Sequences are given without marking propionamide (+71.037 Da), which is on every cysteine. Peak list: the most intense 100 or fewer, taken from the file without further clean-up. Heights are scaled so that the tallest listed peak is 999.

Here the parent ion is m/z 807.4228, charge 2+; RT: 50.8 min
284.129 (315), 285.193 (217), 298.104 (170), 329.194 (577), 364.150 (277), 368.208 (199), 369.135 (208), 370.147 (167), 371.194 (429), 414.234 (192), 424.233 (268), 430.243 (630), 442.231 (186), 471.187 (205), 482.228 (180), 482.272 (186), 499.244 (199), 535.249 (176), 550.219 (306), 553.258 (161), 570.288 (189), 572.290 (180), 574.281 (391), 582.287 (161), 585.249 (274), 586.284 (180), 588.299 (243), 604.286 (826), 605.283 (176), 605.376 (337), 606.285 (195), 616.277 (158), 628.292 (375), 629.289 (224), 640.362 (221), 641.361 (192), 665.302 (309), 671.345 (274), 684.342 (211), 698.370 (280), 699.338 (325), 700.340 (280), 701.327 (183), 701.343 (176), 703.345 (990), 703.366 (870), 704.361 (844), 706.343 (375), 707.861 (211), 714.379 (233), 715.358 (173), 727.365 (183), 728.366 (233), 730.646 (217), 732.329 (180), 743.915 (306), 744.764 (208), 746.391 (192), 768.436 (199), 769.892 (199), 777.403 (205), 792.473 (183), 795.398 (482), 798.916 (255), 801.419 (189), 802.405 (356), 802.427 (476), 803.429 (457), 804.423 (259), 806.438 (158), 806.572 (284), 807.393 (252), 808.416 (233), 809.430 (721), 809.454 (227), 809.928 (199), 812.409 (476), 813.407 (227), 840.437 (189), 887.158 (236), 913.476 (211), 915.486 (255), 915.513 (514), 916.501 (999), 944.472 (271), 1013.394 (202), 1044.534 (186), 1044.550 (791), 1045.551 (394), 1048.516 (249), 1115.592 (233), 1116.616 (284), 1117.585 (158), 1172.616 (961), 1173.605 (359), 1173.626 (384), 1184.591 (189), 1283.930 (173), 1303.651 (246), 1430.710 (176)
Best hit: ALQEGAEIVVCTPGR
Certainty: high, 99%
Alternatives: none close
PTMs: only the fixed ones
Precursor mass error: +4.2 ppm
Cleavages seen: 10 of 14
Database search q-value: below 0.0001
Taxon: Homo sapiens
Precursor neutral mass: 1612.831 Da
What each peak is: a(3) 285.193; y(3) 329.194; int(LQE) 371.194; a(4) 414.234; y(4) 430.243; b(4) 442.231; b(5)-NH3 482.228; b(5) 499.244; b(6)-NH3 553.258; b(6) 570.288; y(5)-H2O 586.284; y(5) 604.286; b(7) 699.338; b(7) M+1 700.340; b(7) M+2 701.343; y(6) 703.366; y(13)-H2O 2+ 706.343; y(13) 2+ 715.358; b(8)-NH3 795.398; p-NH3 2+ 798.916; y(7) 802.427; y(7) M+1 803.429; b(8) 812.409; b(8) M+1 813.407; y(8) 915.513; y(9) 1044.550; y(9) M+1 1045.551; y(10) 1115.592; y(11) 1172.616; y(11) M+1 1173.626; b(11) 1184.591

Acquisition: Sample from Homo sapiens. Experimental condition: material: cerebral cortex; clinical group: chronic traumatic encephalopathy; extract: sarkosyl-insoluble fraction. Protein cleavage by trypsin. The mass spectrometer used for acquisition was timsTOF Pro.